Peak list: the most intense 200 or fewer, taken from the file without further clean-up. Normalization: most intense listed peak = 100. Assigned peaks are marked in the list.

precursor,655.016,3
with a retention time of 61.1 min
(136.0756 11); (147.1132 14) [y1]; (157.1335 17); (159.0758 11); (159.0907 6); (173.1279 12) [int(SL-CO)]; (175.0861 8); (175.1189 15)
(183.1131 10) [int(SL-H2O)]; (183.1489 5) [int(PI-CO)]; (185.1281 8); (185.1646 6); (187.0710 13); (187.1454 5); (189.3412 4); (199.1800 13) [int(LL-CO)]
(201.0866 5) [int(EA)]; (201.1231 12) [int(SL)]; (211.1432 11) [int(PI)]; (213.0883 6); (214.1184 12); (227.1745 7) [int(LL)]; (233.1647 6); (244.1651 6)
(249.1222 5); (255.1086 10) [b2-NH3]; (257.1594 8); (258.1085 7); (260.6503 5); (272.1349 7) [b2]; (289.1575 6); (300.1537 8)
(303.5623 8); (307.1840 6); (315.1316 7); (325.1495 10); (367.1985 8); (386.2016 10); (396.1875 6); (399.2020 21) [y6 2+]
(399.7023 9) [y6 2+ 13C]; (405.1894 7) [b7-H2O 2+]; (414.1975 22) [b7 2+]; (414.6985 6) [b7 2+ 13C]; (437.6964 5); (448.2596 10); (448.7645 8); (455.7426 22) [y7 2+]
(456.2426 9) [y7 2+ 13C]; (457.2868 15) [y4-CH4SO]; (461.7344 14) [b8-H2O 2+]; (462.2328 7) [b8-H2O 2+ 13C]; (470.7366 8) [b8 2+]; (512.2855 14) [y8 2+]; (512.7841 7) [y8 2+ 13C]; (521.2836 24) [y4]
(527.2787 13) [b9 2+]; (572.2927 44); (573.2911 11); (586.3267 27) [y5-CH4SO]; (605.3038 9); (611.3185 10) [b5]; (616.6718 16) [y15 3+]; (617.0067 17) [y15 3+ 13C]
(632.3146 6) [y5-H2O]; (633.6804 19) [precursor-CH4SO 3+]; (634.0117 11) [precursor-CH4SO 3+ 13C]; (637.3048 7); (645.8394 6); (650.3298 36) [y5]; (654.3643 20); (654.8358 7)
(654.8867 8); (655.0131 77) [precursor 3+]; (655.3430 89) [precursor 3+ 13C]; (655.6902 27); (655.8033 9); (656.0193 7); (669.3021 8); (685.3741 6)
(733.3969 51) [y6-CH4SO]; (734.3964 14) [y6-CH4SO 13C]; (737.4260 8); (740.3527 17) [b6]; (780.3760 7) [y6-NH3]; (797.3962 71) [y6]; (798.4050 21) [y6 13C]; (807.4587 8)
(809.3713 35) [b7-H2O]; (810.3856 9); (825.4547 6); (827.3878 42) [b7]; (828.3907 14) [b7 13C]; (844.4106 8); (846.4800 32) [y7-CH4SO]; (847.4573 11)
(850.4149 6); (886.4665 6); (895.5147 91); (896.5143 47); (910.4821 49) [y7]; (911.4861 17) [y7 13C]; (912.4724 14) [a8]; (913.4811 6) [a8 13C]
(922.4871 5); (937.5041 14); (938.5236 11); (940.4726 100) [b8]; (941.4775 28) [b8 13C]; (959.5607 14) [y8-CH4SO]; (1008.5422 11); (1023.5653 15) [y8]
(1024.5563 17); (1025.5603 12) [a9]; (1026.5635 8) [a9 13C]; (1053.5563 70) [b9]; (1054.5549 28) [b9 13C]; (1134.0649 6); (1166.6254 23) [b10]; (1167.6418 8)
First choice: DRPIEESLLLFEAM(+15.99)RK
Match probability: 99%
Chemical formula: C86H143N23O27S; Theoretical neutral mass: 1962.0244 Da; Share of listed intensity explained: 65%; Bond coverage: 11 of 15; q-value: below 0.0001; Species: Bos taurus; Residues whose order the peaks leave open: P3-E5, A13-R15

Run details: Sample source (organism): Bos taurus. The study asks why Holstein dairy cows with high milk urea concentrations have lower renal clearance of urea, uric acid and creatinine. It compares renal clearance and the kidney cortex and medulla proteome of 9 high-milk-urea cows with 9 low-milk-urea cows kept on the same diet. Experimental condition: strain: German Holstein; material: kidney cortex and medulla; medium: total mixed ration, 15% crude protein. Enzyme used for proteolysis: trypsin. Data acquired on Q Exactive HF.